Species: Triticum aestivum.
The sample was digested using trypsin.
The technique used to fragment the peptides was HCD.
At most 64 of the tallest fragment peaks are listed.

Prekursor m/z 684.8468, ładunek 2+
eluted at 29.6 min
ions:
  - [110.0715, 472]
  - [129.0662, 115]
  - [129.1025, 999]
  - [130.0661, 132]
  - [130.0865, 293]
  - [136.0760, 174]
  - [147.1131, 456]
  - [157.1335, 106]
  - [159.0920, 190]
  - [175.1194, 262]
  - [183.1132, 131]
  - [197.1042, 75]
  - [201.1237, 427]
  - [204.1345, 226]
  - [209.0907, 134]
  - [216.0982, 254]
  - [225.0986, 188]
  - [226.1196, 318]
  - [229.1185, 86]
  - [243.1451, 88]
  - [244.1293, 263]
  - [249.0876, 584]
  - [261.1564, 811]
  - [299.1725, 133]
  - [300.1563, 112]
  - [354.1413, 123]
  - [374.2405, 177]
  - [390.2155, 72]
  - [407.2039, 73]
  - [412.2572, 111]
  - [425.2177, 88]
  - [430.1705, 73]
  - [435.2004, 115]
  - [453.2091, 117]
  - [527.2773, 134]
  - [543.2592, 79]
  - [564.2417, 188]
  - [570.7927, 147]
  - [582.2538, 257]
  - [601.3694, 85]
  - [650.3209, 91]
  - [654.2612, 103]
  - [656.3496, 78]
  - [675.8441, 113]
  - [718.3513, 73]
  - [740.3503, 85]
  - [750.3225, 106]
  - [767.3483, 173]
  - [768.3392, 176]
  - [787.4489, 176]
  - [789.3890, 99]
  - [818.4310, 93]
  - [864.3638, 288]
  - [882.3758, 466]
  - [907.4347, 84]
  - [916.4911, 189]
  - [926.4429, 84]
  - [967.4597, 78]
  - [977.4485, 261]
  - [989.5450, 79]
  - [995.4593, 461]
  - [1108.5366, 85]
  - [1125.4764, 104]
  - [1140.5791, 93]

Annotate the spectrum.
147.1131 → y1
261.1564 → y2
374.2405 → y3
601.3694 → y5
787.4489 → y6
916.4911 → y7
527.2773 → y8^2
1140.5791 → y9
570.7927 → y9^2
229.1185 → b2
453.2091 → b4
582.2538 → b5
768.3392 → b6
882.3758 → b7
995.4593 → b8
1108.5366 → b9
129.1025 → y1-H2O
130.0865 → y1-NH3
243.1451 → y2-H2O
244.1293 → y2-NH3
435.2004 → b4-H2O
564.2417 → b5-H2O
750.3225 → b6-H2O
864.3638 → b7-H2O
977.4485 → b8-H2O
201.1237 → a2
425.2177 → a4
967.4597 → a8
675.8441 → precursor-H2O^2
197.1042 → SH-CO internal
225.0986 → SH internal
354.1413 → SHE internal
430.1705 → EWN internal
543.2592 → EWNL internal
110.0715 → immonium H
159.0920 → immonium W

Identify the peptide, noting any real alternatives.
EVSHEWNLINK
Match probability: 0.99

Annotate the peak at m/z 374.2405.
Assignment for m/z 374.2405: y3, i.e. the last 3 residues (INK), charge 1+.

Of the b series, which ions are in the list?
b2, b4, b5, b6, b7, b8 and b9.